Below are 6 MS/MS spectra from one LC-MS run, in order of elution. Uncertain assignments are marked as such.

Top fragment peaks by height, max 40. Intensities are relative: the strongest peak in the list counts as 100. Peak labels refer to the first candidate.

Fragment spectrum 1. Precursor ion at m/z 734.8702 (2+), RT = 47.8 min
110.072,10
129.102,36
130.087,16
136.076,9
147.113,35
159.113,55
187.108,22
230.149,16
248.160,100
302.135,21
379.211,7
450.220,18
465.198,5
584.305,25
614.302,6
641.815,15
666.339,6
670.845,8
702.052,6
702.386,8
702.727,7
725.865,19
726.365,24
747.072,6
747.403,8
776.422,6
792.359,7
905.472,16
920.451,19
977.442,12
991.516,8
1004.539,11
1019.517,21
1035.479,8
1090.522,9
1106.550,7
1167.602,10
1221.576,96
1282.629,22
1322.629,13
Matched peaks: {"y1 +K": 147.113, "y2 +T": 248.160, "y4 +SD": 450.220, "y7 +RAV": 776.422, "y8 +E": 905.472, "y9 +V": 1004.539, "y10 +Y": 1167.602, "y10++": 584.305, "y11 +D": 1282.629, "y11++": 641.815, "b2 +SV": 187.108, "b3 +D": 302.135, "b4 +Y": 465.198, "b8": 920.451, "b9 +V": 1019.517, "b10 +S": 1106.550, "b11 +D": 1221.576, "b12 +T": 1322.629, "y1-H2O": 129.102, "y1-NH3": 130.087, "y2-H2O": 230.149, "a2": 159.113, "a9": 991.516, "parent-H2O++": 725.865, "immonium Y": 136.076, "parent-H2O++ iso1": 726.365}
Call: SVDYVERAVSDTK 99%
Elemental formula: C62H101N17O24
Bond coverage: 10 of 12
Observed mass: 1467.726 Da

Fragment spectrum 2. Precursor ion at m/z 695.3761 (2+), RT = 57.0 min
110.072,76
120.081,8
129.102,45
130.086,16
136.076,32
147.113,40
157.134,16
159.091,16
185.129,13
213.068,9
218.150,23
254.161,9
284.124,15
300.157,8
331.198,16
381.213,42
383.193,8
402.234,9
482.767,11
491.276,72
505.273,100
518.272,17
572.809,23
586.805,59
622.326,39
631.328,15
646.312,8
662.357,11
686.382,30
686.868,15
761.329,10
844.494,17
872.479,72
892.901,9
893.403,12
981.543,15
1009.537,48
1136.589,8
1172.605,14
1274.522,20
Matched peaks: {"y1 +K": 147.113, "y2 +A": 218.150, "y3 +Y": 381.213, "y4 +H": 518.272, "y9": 1136.589, "b2 +PR": 254.161, "b7": 872.479, "b8 +H": 1009.537, "b8++": 505.273, "b9 +Y": 1172.605, "b9++": 586.805, "b10++ +A": 622.326, "y1-H2O": 129.102, "y1-NH3": 130.086, "a8": 981.543, "parent-NH3++": 686.868, "int LA-CO": 157.134, "int LA": 185.129, "immonium H": 110.072, "immonium F": 120.081, "immonium Y": 136.076, "immonium W": 159.091}
Call: PRLATFWHYAK 99%
Elemental formula: C68H96N18O14
Bond coverage: 5 of 10
Observed mass: 1388.738 Da

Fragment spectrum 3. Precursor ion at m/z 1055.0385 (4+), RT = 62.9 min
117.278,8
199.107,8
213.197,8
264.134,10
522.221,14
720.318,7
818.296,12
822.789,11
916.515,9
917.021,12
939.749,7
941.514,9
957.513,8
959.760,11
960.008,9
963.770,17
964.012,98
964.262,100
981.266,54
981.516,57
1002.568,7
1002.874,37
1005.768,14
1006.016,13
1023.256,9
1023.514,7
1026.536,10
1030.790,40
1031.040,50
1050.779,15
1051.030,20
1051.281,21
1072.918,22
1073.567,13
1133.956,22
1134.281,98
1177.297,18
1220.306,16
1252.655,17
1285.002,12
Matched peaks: {"y17++": 916.515, "y33+++": 1133.956, "b2 +TP": 199.107, "b7": 818.296, "y8-H2O": 941.514, "b7-H3PO4": 720.318, "parent-NH3++++": 1050.779, "y17++ iso1": 917.021, "parent-NH3++++ iso1": 1051.030, "parent-NH3++++ iso2": 1051.281}
Call: TPS[+79.9663]PPEEPSPLPSPTASPNHTLAPASPAPVRPRSPSQTRK 35%; TPSPPEEPSPLPS[+79.9663]PTASPNHTLAPASPAPVRPRSPSQTRK 5%; TPSPPEEPSPLPSPTAS[+79.9663]PNHTLAPASPAPVRPRSPSQTRK 5%; something else 55%
Observed mass: 4216.125 Da

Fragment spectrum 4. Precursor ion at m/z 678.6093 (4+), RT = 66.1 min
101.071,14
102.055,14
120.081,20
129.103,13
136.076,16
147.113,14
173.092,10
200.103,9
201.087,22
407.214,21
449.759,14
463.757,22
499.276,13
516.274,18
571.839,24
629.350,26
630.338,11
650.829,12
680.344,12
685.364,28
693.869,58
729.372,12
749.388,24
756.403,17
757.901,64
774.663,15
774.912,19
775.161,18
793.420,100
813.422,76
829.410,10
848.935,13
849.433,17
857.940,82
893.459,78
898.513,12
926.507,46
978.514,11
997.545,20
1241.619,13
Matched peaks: no assignments
Call: not identified
Observed mass: 2710.408 Da

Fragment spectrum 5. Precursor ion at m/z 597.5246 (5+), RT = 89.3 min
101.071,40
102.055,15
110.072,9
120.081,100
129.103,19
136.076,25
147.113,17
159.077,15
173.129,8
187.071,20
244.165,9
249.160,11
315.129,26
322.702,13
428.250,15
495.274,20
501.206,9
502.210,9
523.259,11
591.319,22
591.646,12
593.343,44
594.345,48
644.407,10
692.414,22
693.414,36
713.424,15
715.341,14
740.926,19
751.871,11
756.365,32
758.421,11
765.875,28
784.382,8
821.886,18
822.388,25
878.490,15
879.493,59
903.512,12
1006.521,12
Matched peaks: no assignments
Call: none found
Observed mass: 2982.587 Da

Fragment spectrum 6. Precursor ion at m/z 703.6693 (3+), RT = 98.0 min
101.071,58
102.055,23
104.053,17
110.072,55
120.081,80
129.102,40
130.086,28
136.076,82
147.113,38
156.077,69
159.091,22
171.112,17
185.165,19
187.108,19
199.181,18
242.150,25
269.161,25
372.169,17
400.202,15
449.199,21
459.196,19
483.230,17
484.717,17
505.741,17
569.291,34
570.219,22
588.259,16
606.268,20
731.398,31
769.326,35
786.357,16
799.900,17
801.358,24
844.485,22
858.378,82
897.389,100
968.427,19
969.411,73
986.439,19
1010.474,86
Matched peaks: {"y1 +H": 156.077, "y2 +L": 269.161, "y3 +M": 400.202, "y7": 801.358, "y8 +G": 858.378, "y9 +Q": 986.439, "b3 +SFH": 372.169, "b4 +S": 459.196, "b5 +F": 606.268, "b6 +Y": 769.326, "b7 +Q": 897.389, "b7++": 449.199, "b8 +L": 1010.474, "b8++": 505.741, "y9-H2O": 968.427, "y9-NH3": 969.411, "y9-H2O++": 484.717, "b5-H2O": 588.259, "int QL": 242.150, "immonium Q": 101.071, "immonium E": 102.055, "immonium M": 104.053, "immonium H": 110.072, "immonium F": 120.081, "immonium Y": 136.076}
Call: SFHSFYQLLQGGSEQMLH 99%
Elemental formula: C95H137N25O28S
Bond coverage: 12 of 17
Observed mass: 2107.986 Da

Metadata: The sample under study is from Mus musculus. The sample: strain: C57BL/10J; extract: SDS lysate, MED FASP LysC and trypsin digest. Digestion enzyme: trypsin. Acquisition: HCD on Q Exactive HF.